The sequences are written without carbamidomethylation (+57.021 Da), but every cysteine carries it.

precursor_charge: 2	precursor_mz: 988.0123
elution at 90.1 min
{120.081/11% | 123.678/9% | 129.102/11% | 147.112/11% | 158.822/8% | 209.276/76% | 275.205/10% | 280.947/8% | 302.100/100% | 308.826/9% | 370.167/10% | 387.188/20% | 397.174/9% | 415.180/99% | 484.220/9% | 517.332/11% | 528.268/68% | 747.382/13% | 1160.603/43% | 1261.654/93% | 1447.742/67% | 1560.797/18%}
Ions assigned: y1 +K (147.112), y2 +K (275.205), y4 +EL (517.332), y6 +DD (747.382), y10 (1160.603), y11 +T (1261.654), y12 +W (1447.742), y13 +L (1560.797), b3 +DAD (302.100), b4 +I (415.180), b5 +L (528.268), y1-H2O (129.102), b4-H2O (397.174), a4 (387.188)
Candidate: DADILWTSVQVDDELKK
Reliability: 90%
Could also be: nothing close
Modified residues: none
Share of listed intensity explained: 80%
Backbone bonds with an ion: 9 of 16

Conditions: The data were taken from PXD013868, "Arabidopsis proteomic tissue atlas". Organism: Arabidopsis thaliana. Sample conditions: strain: Columbia-0; genotype: wild type. The digest was prepared with trypsin. The peptide ions were fragmented by HCD; the mass spectrometer was Q Exactive HF.